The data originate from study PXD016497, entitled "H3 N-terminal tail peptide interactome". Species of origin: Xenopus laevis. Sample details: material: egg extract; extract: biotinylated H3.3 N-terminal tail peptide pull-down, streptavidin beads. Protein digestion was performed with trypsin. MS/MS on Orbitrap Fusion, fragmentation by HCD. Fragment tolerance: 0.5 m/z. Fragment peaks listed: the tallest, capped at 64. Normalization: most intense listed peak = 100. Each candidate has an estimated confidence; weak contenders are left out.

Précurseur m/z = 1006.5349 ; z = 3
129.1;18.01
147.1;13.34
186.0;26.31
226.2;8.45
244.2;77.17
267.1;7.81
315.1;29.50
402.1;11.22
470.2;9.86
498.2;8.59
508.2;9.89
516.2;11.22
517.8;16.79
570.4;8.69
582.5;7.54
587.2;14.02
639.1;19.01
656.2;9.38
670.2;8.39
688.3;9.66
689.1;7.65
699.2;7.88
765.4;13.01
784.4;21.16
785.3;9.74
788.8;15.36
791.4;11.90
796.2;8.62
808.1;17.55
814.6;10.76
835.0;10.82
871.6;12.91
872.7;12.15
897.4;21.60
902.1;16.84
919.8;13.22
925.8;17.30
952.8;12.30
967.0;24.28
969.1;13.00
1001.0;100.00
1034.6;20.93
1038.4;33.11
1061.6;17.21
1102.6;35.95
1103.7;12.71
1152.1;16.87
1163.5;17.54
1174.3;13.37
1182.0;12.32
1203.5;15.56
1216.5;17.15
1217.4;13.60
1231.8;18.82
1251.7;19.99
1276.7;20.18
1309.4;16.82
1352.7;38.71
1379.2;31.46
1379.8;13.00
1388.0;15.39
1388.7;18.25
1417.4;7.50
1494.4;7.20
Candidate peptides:
- NAESNAEVKGLDVDSLVIEHIQVNKAPK - 0.99
PTMs: none | Monoisotopic mass: 3016.5829 Da | Explained intensity: 54% | Bonds covered: 17 of 27 | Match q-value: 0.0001 | Precursor neutral mass: 3016.583 Da | Order taken from the database: N1-A2, E3-S4, G10-D14, L16-V17, V23-A26
Assignments: y2 = 244.2, y20 2+ = 1102.6, y19 2+ = 1038.4, b3 or y3 = 315.1, b2 = 186.0, y8 = 897.4, y7 = 784.4, y9 = 1034.6, y11 = 1276.7, y23 2+ = 1251.7, y11 2+ = 639.1, y1-H2O = 129.1, y10 = 1163.5, y22 2+ = 1216.5, y21 2+ = 1152.1, y25 3+ or b25 3+ = 902.1, y9 2+ = 517.8, b26 2+ = 1388.0, y14 2+ = 788.8, b6 = 587.2, y1 = 147.1, b15 2+ = 765.4, b17 2+ = 871.6, b22 2+ = 1182.0, b4 = 402.1, b5 = 516.2, y23 3+ = 835.0, y7 isotope = 785.3, a7 or y12 2+ = 688.3, b5-H2O = 498.2, y2-H2O = 226.2, b7-NH3 = 699.2, y10 2+ = 582.5